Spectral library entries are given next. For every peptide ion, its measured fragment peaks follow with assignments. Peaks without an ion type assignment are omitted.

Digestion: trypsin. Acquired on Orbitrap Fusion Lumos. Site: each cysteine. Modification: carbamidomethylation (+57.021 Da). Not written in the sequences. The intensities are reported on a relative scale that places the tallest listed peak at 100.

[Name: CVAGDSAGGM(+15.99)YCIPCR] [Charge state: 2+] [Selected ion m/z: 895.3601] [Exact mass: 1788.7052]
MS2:
	158.093, 4 [y(1)-NH3]
	175.119, 18 [y(1)]
	232.111, 100 [a(2)]
	244.093, 5 [internal-AGD]
	258.090, 6 [internal-PC]
	260.106, 35 [b(2)]
	331.142, 14 [b(3)]
	335.150, 5 [y(2)]
	415.174, 29 [y(3)-NH3]
	432.201, 91 [y(3)]
	545.283, 12 [y(4)]
	705.312, 14 [y(5)]
	868.372, 22 [y(6)]
	951.408, 7 [y(7)-CH4SO]
	1008.431, 23 [y(8)-CH4SO]
	1072.433, 6 [y(8)]
	1129.441, 16 [y(9)]
	1200.496, 5 [y(10)]
	1287.536, 5 [y(11)]
	1288.529, 6 [y(11) M+1]
	1395.565, 52 [y(13)-CH4SO]
	1530.591, 6 [y(14)]
END
Chance of being right: 99%